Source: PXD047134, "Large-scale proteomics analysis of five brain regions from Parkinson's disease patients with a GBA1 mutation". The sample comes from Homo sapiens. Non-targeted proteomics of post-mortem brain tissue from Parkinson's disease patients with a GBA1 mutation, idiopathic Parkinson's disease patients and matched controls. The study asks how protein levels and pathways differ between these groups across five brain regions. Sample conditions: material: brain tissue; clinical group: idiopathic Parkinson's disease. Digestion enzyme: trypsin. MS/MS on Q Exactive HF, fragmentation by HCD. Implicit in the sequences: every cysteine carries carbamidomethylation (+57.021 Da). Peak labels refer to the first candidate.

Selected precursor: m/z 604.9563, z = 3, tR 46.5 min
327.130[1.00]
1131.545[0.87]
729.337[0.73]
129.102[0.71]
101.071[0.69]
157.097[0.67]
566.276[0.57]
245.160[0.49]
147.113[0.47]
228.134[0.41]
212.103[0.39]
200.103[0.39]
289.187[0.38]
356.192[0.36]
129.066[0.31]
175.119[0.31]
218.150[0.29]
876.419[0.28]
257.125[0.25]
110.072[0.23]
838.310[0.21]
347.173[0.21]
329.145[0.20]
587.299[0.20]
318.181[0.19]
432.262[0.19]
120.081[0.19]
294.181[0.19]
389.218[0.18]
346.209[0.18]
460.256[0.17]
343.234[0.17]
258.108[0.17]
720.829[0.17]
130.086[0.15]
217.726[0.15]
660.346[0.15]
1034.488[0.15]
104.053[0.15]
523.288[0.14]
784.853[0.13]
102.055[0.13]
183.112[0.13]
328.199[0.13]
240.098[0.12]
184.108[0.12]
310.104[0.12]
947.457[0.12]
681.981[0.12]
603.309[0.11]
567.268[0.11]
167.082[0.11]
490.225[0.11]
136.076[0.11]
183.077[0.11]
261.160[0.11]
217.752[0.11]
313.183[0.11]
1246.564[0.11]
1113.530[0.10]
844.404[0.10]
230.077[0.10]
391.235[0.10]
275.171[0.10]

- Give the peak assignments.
  imm Q 101.07
imm E 102.06
imm H 110.07
imm F 120.08
int GA 129.07
a2+ 129.10
y1-NH3+ 130.09
y1+ 147.11
b2+ 157.10
int PN-CO 184.11
int AQ 200.10
int PN 212.10
b3+ 228.13
int ND 230.08
int GAQ 257.13
y2+ 294.18
int PND 327.13
a4+ 328.20
b4+ 356.19
y4+ 523.29
y10++ 566.28
y5+ 660.35
y13-NH3++ 720.83
y13++ 729.34
y14-NH3++ 784.85
y7+ 876.42
y8+ 947.46
y9+ 1034.49
y10-H2O+ 1113.53
y10+ 1131.55
y11+ 1246.56

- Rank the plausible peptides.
  VGAQPNDPSASEHTQFK (99%)